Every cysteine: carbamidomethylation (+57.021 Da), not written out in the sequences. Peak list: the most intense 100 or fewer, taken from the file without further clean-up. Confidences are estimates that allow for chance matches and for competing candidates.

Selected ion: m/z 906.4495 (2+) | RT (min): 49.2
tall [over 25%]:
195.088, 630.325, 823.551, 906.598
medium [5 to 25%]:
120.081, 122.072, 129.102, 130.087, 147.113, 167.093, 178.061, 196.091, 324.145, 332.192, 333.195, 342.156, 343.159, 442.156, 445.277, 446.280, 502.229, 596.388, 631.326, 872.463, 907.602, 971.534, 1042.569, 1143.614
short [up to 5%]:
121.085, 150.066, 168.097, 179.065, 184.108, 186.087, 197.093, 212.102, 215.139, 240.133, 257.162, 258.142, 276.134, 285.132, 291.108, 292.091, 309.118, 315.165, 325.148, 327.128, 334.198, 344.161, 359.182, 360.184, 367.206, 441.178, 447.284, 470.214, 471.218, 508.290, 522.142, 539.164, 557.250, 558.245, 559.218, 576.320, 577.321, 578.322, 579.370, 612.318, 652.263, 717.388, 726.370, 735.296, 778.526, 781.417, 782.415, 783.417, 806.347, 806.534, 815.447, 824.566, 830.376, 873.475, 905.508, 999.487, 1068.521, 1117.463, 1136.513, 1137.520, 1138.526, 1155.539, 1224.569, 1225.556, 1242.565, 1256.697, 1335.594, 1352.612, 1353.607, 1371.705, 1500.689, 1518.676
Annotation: 147.113 is y1, 630.325 is y5, 815.447 is y7, 872.463 is y8, 971.534 is y9, 1042.569 is y10, 1143.614 is y11, 1256.697 is y12, 1371.705 is y13, 212.102 is b2, 441.178 is b4, 129.102 is y1-H2O, 130.087 is y1-NH3, 612.318 is y5-H2O, 309.118 is b3-NH3, 539.164 is b5-NH3, 652.263 is b6-NH3, 184.108 is a2, 327.128 is internal PND, 442.156 is internal PNDD, 631.326 is y5 13C
First choice: NPNDDLTAVGGKPE(me)GWK (prob. 85%); else something unlisted (prob. 15%)
Modified residues: methylation on E14
Molecular formula: C79H122N22O27
Calculated mass: 1810.8850 Da
Precursor mass error: -0.3 ppm
Cleavages seen: 10 of 16
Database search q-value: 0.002

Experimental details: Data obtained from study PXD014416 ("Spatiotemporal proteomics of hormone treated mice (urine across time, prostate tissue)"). Origin (species): Mus musculus. Recorded for this sample: material: prostate; treatment: untreated; time: 8 weeks. Proteolytic enzyme: trypsin. MS instrument: Q Exactive | fragmentation: HCD.